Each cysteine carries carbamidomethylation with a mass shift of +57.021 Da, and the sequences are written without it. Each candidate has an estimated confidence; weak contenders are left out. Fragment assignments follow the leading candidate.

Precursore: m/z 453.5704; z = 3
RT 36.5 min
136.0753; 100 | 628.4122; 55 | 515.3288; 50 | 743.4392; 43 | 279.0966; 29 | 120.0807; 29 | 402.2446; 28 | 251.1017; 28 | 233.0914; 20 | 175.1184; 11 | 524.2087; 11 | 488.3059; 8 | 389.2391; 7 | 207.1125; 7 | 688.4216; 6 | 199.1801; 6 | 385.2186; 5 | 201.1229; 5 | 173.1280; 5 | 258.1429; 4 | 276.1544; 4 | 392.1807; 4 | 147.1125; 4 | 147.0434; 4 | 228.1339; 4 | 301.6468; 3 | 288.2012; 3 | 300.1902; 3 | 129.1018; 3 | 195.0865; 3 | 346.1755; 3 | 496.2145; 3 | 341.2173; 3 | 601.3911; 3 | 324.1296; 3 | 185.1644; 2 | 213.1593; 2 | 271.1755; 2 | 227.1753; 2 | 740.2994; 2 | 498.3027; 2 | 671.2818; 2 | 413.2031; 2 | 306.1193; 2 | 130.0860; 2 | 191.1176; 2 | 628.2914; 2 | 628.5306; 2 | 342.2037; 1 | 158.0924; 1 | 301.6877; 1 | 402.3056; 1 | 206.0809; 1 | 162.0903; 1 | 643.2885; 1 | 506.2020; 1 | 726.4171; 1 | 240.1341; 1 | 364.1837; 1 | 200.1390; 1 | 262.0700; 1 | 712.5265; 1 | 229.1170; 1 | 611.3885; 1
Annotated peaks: 147.1125: y1; 276.1544: y2; 389.2391: y3; 488.3059: y4; 601.3911: y5; 688.4216: y6; 195.0865: b2; 324.1296: b3; 524.2087: b5; 671.2818: b6; 129.1018: y1-H2O; 130.0860: y1-NH3; 258.1429: y2-H2O; 306.1193: b3-H2O; 506.2020: b5-H2O; 740.2994: b7-H2O; 496.2145: a5; 120.0807: imm F
Candidate: HGEEAFSIVLEK
Conf.: high, 99%
PTMs: none; Elemental formula: C61H95N15O20; Bonds covered: 9 of 11; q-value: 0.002; Protein match: Mucin-2 (Fcgbpl1, E9PVG8); Precursor neutral mass: 1357.689 Da; Order taken from the database: H1-G2, E4-A5

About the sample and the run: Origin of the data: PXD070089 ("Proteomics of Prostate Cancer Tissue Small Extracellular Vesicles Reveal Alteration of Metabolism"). The biological source of the sample is Mus musculus. The sample was digested using trypsin. The mass spectrometer used was Q Exactive HF, with HCD as the fragmentation method.